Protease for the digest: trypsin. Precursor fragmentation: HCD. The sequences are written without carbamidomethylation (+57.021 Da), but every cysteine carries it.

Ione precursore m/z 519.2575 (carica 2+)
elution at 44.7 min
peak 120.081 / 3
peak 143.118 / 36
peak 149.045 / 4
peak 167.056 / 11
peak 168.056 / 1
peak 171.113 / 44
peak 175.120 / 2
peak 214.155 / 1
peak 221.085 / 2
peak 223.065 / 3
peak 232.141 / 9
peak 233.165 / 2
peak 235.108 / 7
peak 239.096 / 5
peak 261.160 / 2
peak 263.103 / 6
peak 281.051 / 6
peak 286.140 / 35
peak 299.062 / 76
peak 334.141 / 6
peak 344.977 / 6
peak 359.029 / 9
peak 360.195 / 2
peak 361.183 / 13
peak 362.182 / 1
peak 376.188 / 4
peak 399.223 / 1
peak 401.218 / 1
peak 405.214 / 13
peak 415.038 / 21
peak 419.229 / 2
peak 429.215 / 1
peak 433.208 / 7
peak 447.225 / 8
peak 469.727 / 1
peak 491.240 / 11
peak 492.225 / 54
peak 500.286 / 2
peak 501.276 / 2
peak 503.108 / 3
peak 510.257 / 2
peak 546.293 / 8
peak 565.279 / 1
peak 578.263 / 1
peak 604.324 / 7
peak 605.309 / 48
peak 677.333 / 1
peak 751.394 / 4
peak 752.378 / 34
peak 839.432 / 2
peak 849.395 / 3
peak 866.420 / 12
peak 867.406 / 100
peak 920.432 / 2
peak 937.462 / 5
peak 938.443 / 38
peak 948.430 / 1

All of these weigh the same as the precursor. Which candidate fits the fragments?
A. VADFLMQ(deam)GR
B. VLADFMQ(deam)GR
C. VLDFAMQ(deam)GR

A, peptide VADFLMQ(deam)GR. Totals of matched b and y ions: 14 for A, 9 for B and 8 for C.

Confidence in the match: almost certain
Labelled peaks: y1 at 175.120, y2 at 232.141, y3 at 361.183, y4 at 492.225, y5 at 605.309, y6 at 752.378, y7 at 867.406, y8 at 938.443, y8²⁺ at 469.727, b2 at 171.113, b3 at 286.140, b4 at 433.208, b5 at 546.293, b6 at 677.333, y7-H2O at 849.395, y8-H2O at 920.432, a2 at 143.118, a4 at 405.214, p-H2O²⁺ at 510.257, internal FL-CO at 233.165, internal DF-CO at 235.108, internal FL at 261.160, internal DF at 263.103, internal ADF at 334.141, internal DFL at 376.188, internal ADFL at 447.225, imm F at 120.081